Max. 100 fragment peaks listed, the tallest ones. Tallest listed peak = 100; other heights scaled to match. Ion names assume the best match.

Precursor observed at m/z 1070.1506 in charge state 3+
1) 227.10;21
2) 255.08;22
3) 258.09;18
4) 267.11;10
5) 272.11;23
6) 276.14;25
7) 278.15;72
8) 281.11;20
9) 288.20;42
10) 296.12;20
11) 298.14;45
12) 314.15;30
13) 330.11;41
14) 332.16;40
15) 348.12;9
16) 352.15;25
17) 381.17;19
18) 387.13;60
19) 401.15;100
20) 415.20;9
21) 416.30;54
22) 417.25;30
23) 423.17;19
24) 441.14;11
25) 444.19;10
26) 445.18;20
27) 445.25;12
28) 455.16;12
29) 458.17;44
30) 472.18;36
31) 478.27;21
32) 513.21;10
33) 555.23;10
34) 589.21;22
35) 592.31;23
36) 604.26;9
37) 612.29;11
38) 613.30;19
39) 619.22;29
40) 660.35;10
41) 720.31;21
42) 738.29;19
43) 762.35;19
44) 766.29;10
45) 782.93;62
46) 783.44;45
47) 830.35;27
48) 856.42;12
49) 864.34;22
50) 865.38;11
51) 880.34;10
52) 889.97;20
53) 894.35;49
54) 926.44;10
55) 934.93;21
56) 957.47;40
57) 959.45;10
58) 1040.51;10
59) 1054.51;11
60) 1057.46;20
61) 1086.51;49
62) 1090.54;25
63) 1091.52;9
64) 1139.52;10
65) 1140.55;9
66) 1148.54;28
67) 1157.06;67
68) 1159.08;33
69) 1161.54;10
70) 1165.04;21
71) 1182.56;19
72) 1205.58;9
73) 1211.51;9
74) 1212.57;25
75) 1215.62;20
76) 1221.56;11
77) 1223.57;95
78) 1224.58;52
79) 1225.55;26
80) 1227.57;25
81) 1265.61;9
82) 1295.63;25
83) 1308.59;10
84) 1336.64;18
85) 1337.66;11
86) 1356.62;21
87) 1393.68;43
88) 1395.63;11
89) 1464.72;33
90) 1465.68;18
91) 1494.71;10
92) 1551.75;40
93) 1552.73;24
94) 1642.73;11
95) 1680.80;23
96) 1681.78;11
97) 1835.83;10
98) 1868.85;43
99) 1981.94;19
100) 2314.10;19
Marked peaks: 278.15 is y2, 478.27 is y4, 592.31 is y5, 856.42 is y7, 957.47 is y8, 1086.51 is y9, 1223.57 is y10, 612.29 is y10^2, 1336.64 is y11, 1393.68 is y12, 1464.72 is y13, 1551.75 is y14, 1680.80 is y15, 1868.85 is y17, 934.93 is y17^2, 1981.94 is y18, 1157.06 is y21^2, 258.09 is b2, 387.13 is b3, 1205.58 is y10-H2O, 1148.54 is y21-NH3^2, 1212.57 is y22-NH3^2, 314.15 is int. PSF-H2O, 330.11 is int. MES-H2O, 332.16 is int. PSF, 348.12 is int. MES, 423.17 is int. M(ox)FQ, 445.25 is int. PSFL
Best match: C(cam)PESM(ox)FQPSFLGMESAGIHETTYNSIMK
Posterior probability: 85%
Not ruled out: C(cam)PESMFQP(ox)SFLGMESAGIHETTYNSIMK (confidence 5%)
Mods: carbamidomethylation on C1 and oxidation on M5
Theoretical neutral mass: 3207.4021 Da
Matched intensity: 37%
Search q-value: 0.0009
Protein match: Actin (DPMN_146333, A0A9D4F5N1)
Protein positions: 345-372
Species: Dreissena polymorpha
Order not fixed by the main ion series: C1-P2, S4-Q7, P8-F10, G12-M13, T22-Y23, S25-I26, M27-K28

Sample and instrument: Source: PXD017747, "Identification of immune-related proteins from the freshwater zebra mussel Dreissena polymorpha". Species: Dreissena polymorpha. Enzyme: trypsin. Recorded on Q Exactive HF.